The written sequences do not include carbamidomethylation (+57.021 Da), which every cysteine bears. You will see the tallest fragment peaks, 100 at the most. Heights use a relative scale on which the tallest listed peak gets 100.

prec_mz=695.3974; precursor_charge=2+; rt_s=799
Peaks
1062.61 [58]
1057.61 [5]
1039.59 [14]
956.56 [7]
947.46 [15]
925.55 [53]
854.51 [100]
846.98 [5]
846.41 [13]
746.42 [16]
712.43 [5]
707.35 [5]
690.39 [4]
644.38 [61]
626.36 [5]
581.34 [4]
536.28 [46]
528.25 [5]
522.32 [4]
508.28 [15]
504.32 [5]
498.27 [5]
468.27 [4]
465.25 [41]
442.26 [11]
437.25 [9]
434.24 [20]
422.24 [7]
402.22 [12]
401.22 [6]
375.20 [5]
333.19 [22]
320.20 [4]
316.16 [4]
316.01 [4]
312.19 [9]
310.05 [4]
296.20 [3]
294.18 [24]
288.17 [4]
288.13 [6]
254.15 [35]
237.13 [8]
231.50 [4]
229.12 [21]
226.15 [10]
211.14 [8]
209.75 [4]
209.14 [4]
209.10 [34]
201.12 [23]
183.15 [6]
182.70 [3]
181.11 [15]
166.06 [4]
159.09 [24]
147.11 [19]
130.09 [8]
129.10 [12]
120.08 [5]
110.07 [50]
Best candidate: DLVHAPLPLTWK
Confidence: 0.99
Modified residues: none
Calculated mass: 1388.7816 Da
Mass error: -1.0 ppm
Explained intensity: 81%
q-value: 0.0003
Measured neutral mass: 1388.780 Da
Fragment matches:
110.07 imm(H)
129.10 y1-H2O+
130.09 y1-NH3+
147.11 y1+
159.09 imm(W)
181.11 internal HA-CO
183.15 internal PL-CO
201.12 a2+
209.10 internal HA
209.14 internal VH-CO
211.14 internal PL
229.12 b2+
237.13 internal VH
288.13 internal TW
294.18 internal PLT-H2O
312.19 internal PLT
316.16 y2-NH3+
333.19 y2+
401.22 internal LTW
422.24 b8++
434.24 y3+
437.25 a4+
465.25 b4+
498.27 internal PLTW
508.28 a5+
536.28 b5+
581.34 y10++
626.36 y5-H2O+
644.38 y5+
746.42 b7+
854.51 y7+
925.55 y8+
956.56 b9+
1039.59 b10-H2O+
1057.61 b10+
1062.61 y9+

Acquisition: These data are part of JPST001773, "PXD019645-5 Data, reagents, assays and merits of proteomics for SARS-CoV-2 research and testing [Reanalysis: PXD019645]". Proteins were proteolysed with trypsin. Spectrometer: Orbitrap Fusion Lumos.